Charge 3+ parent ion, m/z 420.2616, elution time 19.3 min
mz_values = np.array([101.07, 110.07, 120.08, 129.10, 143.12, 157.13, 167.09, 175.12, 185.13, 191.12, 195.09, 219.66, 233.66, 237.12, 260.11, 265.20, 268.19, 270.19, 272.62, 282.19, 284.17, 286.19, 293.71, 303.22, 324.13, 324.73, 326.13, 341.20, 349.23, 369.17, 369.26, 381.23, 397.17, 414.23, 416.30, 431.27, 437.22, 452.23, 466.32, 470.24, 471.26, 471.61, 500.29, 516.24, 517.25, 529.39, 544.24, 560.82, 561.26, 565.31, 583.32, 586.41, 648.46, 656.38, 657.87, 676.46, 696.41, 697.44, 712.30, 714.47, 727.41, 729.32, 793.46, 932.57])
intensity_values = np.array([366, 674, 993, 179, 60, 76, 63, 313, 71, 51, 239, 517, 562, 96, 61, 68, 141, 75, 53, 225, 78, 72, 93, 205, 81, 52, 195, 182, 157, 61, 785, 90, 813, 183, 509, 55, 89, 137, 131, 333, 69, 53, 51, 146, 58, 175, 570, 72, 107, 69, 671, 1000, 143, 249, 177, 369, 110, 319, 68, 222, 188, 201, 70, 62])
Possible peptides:
* LRVPPILEGHK: 99%
Modifications: none; Monoisotopic mass: 1257.7557 Da; Bond coverage: 8 of 10; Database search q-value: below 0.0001; Source protein: Acetaldehyde dehydrogenase (DEACI_1574, A0A8S0WXF1); Protein positions: 235-245; Organism: Acididesulfobacillus acetoxydans; Precursor neutral mass: 1257.763 Da; Order not fixed by the main ion series: L1-R2, H10-K11
Fragment assignments:
| m/z | ion |
|---|---|
| 110.07 | immonium H |
| 129.10 | y1-H2O |
| 185.13 | b3 2+ |
| 233.66 | b4 2+ |
| 270.19 | b2 |
| 282.19 | b5 2+ |
| 284.17 | y2 |
| 324.13 | int. EGH |
| 341.20 | y3 |
| 369.26 | b3 |
| 437.22 | int. LEGH |
| 452.23 | y4-H2O |
| 466.32 | b4 |
| 470.24 | y4 |
| 565.31 | y5-H2O |
| 583.32 | y5 |
| 648.46 | a6 |
| 676.46 | b6 |
| 696.41 | y6 |
| 793.46 | y7 |
Likely co-fragmented peptide: HGMAFQGLLKR (3+), giving y1 175.12, b2 195.09, y2 303.22, b3 326.13, b4 397.17, y3 416.30, y4 529.39, b5 544.24, y5 586.41, y6 714.47, b7 729.32, y8 932.57

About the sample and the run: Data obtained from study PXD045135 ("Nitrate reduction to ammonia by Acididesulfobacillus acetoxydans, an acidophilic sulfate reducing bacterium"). In terms of species, the sample is from Acididesulfobacillus acetoxydans. Sample conditions: strain: DSM 29876; material: cells; medium: anoxic basal medium with glycerol and yeast extract; time: mid-exponential phase; treatment: nitrate as electron acceptor (20 mM nitrate). Protease for the digest: trypsin. Fragmentation: HCD; instrument: Orbitrap Exploris 480.